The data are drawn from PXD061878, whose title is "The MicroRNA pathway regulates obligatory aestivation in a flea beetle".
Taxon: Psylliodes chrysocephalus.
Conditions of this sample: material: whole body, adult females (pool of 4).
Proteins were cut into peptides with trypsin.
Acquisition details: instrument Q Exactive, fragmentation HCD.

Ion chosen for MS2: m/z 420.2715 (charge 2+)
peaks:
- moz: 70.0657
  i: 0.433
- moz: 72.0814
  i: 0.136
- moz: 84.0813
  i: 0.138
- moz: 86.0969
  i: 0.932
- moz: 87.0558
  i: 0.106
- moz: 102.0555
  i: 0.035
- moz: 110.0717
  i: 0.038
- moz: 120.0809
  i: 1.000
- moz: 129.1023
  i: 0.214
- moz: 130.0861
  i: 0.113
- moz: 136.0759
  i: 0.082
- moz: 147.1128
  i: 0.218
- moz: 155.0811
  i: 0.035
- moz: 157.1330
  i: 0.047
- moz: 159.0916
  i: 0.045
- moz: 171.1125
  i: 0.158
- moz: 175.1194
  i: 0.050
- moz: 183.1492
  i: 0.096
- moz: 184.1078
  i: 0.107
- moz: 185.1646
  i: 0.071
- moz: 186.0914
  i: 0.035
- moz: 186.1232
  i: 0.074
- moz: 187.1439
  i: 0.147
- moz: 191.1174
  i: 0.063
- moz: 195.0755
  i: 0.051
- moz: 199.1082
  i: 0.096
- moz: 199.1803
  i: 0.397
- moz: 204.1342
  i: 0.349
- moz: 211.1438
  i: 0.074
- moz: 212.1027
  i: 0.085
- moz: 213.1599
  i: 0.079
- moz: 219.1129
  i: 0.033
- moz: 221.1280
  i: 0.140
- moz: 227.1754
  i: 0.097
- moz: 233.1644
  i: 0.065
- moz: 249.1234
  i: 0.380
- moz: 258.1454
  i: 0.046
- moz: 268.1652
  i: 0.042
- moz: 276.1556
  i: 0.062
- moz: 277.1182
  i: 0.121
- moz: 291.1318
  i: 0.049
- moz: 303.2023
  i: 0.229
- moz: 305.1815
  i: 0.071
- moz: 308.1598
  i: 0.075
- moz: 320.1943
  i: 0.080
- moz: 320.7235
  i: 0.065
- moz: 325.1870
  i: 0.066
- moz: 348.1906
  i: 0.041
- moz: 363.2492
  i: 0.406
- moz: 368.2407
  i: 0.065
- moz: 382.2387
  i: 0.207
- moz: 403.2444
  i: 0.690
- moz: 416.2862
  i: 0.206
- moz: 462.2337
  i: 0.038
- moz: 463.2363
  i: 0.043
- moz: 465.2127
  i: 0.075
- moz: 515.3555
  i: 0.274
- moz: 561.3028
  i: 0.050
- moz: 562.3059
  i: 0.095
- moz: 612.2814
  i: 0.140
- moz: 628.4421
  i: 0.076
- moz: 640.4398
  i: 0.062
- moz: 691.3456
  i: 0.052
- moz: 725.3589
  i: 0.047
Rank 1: NPLVIVGK
Probability correct: 99%
PTMs: none
Molecular formula: C39H70N10O10
Monoisotopic mass: 838.5276 Da
Error: +1.0 ppm
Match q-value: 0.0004
Precursor neutral mass: 838.528 Da
Peak labels: 70.0657 = imm(P), 72.0814 = imm(V), 84.0813 = imm(K-NH3), 86.0969 = imm(L/I), 87.0558 = a1, 129.1023 = y1-H2O, 130.0861 = y1-NH3, 147.1128 = y1, 184.1078 = a2, 186.1232 = y2-H2O, 195.0755 = b2-NH3, 204.1342 = y2, 212.1027 = b2, 303.2023 = y3, 308.1598 = b3-NH3, 325.1870 = b3, 363.2492 = y7 2+, 416.2862 = y4, 515.3555 = y5, 628.4421 = y6